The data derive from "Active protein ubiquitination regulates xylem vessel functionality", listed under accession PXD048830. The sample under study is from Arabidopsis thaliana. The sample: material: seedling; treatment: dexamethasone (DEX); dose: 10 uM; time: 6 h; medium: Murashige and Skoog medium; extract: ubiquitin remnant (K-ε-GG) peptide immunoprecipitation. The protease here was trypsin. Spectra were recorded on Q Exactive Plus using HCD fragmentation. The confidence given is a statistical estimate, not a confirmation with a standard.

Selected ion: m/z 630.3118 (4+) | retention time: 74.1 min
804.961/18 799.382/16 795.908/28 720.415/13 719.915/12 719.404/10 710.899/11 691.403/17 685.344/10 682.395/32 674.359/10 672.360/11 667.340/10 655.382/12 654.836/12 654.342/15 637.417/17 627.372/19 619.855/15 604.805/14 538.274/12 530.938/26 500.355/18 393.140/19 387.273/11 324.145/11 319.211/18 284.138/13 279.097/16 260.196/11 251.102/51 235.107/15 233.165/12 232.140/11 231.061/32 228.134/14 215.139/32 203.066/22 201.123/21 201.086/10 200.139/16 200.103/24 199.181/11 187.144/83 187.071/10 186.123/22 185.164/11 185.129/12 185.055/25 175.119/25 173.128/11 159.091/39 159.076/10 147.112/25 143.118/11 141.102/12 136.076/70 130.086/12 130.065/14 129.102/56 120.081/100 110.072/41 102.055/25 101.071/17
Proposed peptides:
- HWITFNEPWVFSHAGYDVGKK 90%
Modified residues: none | Calculated mass: 2517.2230 Da | Error: -1.9 ppm | Intensity explained: 38% | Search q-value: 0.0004 | Neutral mass: 2517.218 Da
Fragment assignments:
mz,ion
102.055,immonium E
110.072,immonium H
120.081,immonium F
129.102,y1-18
130.086,y1-17
136.076,immonium Y
147.112,y1
159.091,immonium W
324.145,b2
530.938,y14(3+)
538.274,b4
604.805,y11(2+)
654.342,y12(2+)
667.340,b5-18
685.344,b5
795.908,y14(2+)
799.382,b6